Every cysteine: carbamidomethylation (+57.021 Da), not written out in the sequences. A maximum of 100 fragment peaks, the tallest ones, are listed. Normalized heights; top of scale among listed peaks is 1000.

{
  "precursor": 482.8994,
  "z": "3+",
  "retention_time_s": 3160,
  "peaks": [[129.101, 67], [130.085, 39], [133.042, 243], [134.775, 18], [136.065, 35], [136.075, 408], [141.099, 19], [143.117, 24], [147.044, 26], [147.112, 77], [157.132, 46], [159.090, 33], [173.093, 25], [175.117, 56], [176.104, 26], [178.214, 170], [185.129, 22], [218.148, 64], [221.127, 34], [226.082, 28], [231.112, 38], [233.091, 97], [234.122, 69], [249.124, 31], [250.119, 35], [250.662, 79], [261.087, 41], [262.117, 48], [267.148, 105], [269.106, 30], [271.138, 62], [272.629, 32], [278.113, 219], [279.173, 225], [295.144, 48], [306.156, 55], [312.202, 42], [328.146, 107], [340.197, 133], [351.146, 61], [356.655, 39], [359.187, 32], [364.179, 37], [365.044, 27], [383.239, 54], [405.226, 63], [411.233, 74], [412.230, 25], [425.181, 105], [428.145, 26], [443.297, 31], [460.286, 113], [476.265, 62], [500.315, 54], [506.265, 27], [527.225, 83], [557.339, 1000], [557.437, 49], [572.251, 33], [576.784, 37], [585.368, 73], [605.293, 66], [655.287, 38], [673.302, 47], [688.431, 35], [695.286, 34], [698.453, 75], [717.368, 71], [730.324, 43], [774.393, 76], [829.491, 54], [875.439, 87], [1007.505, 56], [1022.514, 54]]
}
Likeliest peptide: YNFFTGCPK(gg)AK
ID confidence: firm
Alternative assignments: none
Elemental formula: C66H95N17O18S
Precursor error: +0.1 ppm
Cleavages seen: 9 of 10
From protein: T-complex protein 1 subunit eta (CCT7, Q99832)
Organism: Homo sapiens
Peak identities:
- 129.101: y1-H2O
- 130.085: y1-NH3
- 133.042: imm(C(cam))
- 136.075: imm(Y)
- 147.112: y1
- 218.148: y2
- 221.127: FT-CO internal
- 231.112: FT-H2O internal
- 234.122: NF-CO internal
- 249.124: FT internal
- 250.119: a2
- 261.087: b2-NH3
- 262.117: NF internal
- 267.148: FF-CO internal
- 278.113: b2
- 279.173: y4^2
- 295.144: FF internal
- 312.202: PK(gg)-CO internal
- 340.197: PK(gg) internal
- 359.187: y5^2
- 411.233: PK(gg)A internal
- 425.181: b3
- 460.286: y3
- 557.339: y4
- 572.251: b4
- 576.784: y9-NH3^2
- 655.287: b5-H2O
- 673.302: b5
- 717.368: y5
- 730.324: b6
- 774.393: y6
- 875.439: y7
- 1022.514: y8

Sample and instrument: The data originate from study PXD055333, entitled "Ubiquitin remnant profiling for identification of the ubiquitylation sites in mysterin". This one is from Homo sapiens. Conditions of this sample: strain: HEK293T; material: cells; genotype: mysterin RING finger mutant (H4014N) overexpression; extract: K-ε-GG ubiquitin remnant peptide enrichment. The protease here was trypsin. Fragmentation: HCD; instrument: Orbitrap Fusion Lumos.